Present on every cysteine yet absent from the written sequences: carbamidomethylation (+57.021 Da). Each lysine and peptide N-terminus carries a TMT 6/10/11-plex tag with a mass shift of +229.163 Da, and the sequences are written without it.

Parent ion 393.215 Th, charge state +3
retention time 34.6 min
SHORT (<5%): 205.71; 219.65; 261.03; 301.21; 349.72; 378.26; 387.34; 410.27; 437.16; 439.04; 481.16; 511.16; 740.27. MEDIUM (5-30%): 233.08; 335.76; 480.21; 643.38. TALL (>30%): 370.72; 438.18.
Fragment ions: 480.21 -> y4 | 643.38 -> y5 | 740.27 -> y6 | 370.72 -> y6 2+ | 301.21 -> b1 | 438.18 -> b2 | 349.72 -> b4 2+ | 378.26 -> b5 2+ | 410.27 -> a2 | 439.04 -> b2 M+1 | 481.16 -> y4 M+1
Suggested sequence: AHPYGFTR
Assignment confidence: 99%
Modified residues: only the fixed ones; Chemical formula: C52[13C]4H81N14[15N]O13; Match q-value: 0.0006

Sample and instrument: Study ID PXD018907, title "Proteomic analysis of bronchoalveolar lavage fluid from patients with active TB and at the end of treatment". Sample from Homo sapiens. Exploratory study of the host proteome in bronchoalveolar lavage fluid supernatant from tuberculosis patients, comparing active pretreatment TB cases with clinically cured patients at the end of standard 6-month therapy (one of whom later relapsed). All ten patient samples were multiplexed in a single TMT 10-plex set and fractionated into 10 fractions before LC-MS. Sample details: material: bronchoalveolar lavage fluid supernatant; mixed groups: active TB pretreatment and end of treatment in one TMT set; extract: albumin and IgG depleted, C18 StageTip fractionated peptides; fraction: fraction 5. Enzyme used for proteolysis: trypsin. Setup: Orbitrap Fusion Lumos, CID. The fragment scans are low resolution (about ±0.5 m/z).